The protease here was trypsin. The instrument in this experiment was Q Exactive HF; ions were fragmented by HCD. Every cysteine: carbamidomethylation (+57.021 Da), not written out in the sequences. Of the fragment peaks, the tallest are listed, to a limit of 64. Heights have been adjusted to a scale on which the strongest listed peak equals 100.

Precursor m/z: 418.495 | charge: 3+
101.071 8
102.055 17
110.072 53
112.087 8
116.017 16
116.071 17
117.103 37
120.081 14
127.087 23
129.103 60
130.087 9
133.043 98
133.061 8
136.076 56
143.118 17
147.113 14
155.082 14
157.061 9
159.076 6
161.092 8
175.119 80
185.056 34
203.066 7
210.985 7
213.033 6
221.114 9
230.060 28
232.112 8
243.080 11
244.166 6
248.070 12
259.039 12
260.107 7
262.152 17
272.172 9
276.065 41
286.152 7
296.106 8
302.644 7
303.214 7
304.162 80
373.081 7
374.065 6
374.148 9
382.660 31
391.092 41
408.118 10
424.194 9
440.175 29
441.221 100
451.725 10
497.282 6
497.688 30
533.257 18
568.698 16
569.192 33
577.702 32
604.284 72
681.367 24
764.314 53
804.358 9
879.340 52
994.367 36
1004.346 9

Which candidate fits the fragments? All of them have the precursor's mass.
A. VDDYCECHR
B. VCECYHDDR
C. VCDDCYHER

C fits best. Matches among the b and y ions: 2 for A, 5 for B and 14 for C.

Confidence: 0.99
Fragment assignments: 102.055: E immonium, 110.072: H immonium, 112.087: R-NH3 immonium, 133.043: C(cam) immonium, 136.076: Y immonium, 175.119: y1, 221.114: y3^2, 232.112: a2, 248.070: internal-CD-CO, 260.107: b2, 276.065: internal-CD, 286.152: y2-H2O, 302.644: y4^2, 304.162: y2, 374.148: y5-NH3^2, 382.660: y5^2, 391.092: internal-CDD, 424.194: y3-NH3, 440.175: y6^2, 441.221: y3, 497.688: y7^2, 568.698: y8-H2O^2, 569.192: y8-NH3^2, 577.702: y8^2, 604.284: y4, 764.314: y5, 879.340: y6, 994.367: y7